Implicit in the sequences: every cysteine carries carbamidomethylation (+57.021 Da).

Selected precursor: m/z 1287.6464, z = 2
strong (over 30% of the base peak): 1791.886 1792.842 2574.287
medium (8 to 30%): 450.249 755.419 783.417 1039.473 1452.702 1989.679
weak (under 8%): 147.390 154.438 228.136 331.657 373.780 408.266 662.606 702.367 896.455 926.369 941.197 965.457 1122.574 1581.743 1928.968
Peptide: VQSLAFHPLEAQTLLGGSCDGFAR
Confidence: probable
Modifications: only the fixed ones | Intensity explained: 70% | Protein match: Periodic tryptophan protein 1 homolog (LOC113492936, A0A7E5VDU5) | Neutral mass: 2573.278 Da
Interpreted peaks:
* 2574.287 = precursor
* 1791.886 = y17
* 1452.702 = y14
* 450.249 = y4
* 783.417 = b7
* 1039.473 = y10
* 1581.743 = y15
* 896.455 = y17(2+)
* 1928.968 = y18
* 228.136 = b2

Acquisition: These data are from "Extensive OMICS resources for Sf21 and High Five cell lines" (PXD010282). The study covers Spodoptera frugiperda and Trichoplusia ni. Conditions of this sample: strain: High Five; material: cells; extract: tryptic peptides, high pH reversed-phase prefractionated; method: MaxQuant Andromeda peak list, HCD FTMS. The peptides come from proteins digested with trypsin. These are deconvoluted peaks, so an ion of higher charge, the precursor included, can appear at its 1+ m/z.